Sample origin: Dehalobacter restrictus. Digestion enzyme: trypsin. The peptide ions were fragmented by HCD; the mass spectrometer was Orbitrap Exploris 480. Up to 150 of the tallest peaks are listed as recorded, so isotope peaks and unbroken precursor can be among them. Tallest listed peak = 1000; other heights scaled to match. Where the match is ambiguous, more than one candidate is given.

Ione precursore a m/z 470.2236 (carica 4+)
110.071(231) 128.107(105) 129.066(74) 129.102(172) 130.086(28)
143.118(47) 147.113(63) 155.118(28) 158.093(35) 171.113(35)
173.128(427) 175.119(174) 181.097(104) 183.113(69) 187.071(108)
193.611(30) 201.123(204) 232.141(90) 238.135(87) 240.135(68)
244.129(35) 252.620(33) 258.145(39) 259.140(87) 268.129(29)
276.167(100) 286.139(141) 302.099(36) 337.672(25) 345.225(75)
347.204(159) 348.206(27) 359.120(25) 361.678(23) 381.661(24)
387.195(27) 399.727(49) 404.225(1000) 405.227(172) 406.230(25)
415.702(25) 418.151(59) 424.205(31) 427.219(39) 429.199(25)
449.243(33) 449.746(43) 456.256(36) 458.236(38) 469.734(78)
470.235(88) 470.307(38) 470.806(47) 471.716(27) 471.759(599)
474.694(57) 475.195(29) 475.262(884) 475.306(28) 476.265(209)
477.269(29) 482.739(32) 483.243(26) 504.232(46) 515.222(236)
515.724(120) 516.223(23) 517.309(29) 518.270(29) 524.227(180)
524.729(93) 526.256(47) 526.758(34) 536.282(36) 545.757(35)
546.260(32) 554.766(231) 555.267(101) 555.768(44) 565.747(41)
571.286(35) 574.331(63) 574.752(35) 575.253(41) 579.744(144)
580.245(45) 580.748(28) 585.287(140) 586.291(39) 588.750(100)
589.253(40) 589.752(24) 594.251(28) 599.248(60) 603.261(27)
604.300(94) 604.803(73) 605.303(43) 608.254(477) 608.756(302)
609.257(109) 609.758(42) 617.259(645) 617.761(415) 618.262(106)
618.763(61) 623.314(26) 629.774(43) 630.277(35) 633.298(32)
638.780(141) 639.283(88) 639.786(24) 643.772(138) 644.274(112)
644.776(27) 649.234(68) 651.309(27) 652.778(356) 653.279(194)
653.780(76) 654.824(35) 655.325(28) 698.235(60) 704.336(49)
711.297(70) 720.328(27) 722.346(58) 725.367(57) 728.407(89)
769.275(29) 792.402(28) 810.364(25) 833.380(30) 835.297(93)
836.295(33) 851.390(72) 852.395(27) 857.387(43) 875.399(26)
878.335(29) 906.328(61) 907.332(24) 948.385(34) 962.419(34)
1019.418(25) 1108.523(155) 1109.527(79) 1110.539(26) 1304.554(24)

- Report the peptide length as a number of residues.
  Residue count: 19.

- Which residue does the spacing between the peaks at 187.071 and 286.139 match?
  The peaks are 99.068 apart, matching valine (V) with residue mass 99.068.

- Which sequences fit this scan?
  1) EGVIHDSHGDEGAVAGATR, high

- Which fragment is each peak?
  y4 (404.225); y5 (475.262); b12++ (617.259); b12-H2O++ (608.254); b12++ 13C (617.761); b13++ (652.778); b12-H2O++ 13C (608.756); b10-H2O++ (515.222); imm(H) (110.071); y5 13C (476.265); b13++ 13C (653.279); b10++ (524.227); y1 (175.119); y4 13C (405.227); y3 (347.204); b11-H2O++ (579.744); b3 (286.139); b13-H2O++ (643.772); b10-H2O++ 13C (515.724); b13-H2O++ 13C (644.274); b12-H2O++ 13C2 (609.257); b2 (187.071); b12++ 13C2 (618.262); b11++ (588.750); y2 (276.167); b10++ 13C (524.729); y2-NH3 (259.140); y5++ (238.135); b13++ 13C2 (653.780); internal GA (129.066); y6 (574.331); b12++ 13C3 (618.763); internal AV-CO (143.118); b11-H2O++ 13C (580.245); b8-H2O (857.387); b12-H2O++ 13C3 (609.758); b11++ 13C (589.253); a3 (258.145); y5-NH3 (458.236); b5 (536.282); internal GDE (302.099); internal AV (171.113); y1-NH3 (158.093); b6-H2O (633.298); y4-H2O++ (193.611); b3-H2O (268.129); y5 13C2 (477.269); b5-H2O (518.270); b11-H2O++ 13C2 (580.748); b7-H2O (720.328); b13-H2O++ 13C2 (644.776); y4-NH3 (387.195); b6 (651.309); y3 13C (348.206); b8 (875.399); a6 (623.314); b8-H2O++ (429.199); y4 13C2 (406.230); internal GDEG (359.120); b13 (1304.554); b11++ 13C2 (589.752); b10-H2O++ 13C2 (516.223)

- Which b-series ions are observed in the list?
  b2, b3, b5, b6, b8, b10, b11, b12 and b13.

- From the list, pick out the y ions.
  y1, y2, y3, y4, y5 and y6.

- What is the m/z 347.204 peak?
  Peak at m/z 347.204, assigned y3: the last 3 residues (ATR), charge 1+.